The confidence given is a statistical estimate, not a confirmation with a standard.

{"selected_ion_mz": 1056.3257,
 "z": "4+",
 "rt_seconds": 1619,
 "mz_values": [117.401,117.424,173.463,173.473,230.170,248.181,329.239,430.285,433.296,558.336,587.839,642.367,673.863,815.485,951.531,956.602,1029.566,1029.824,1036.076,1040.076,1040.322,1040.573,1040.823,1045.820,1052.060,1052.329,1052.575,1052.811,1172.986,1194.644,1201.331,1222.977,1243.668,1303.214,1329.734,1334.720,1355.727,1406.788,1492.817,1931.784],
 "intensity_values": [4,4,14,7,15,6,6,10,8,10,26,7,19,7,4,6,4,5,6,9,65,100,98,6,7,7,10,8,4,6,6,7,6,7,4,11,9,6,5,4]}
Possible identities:
* [+229.1629]-VTPDM[+15.9949]LGSTGSITITK[+229.1629]EDTIILN[+0.9840]GDGSK[+229.1629]DAIAQR 0.45
* [+229.1629]-VTPDM[+15.9949]LGSTGSITITK[+229.1629]EDTIILNGDGSK[+229.1629]DAIAQR selected as M+1 0.10
Deamidation and a 13C precursor both add about 1 Da.
Peak assignments under the best match: {"precursor-64^4+ iso1": 1040.573, "precursor-64^4+ iso2": 1040.823, "precursor-64^4+": 1040.322, "y9^2+": 587.839, "y11^2+": 673.863, "intact tag": 230.170, "y5": 558.336, "b2": 430.285, "precursor-17^4+": 1052.060, "b4": 642.367, "b1": 329.239, "y19-17^2+": 1243.668, "y16^2+": 951.531}

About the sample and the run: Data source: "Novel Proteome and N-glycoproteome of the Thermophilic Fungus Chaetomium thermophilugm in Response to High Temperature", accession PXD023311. Sample from Thermochaetoides thermophila. Experimental condition: strain: CGMCC 3.17990; material: mycelium; medium: CCM medium; time: 3 days growth; temperature: 30, 50 and 55 °C mixed in one TMT set; fraction: 1. Proteolysis: trypsin. How were the spectra acquired? On Q Exactive Plus, using HCD.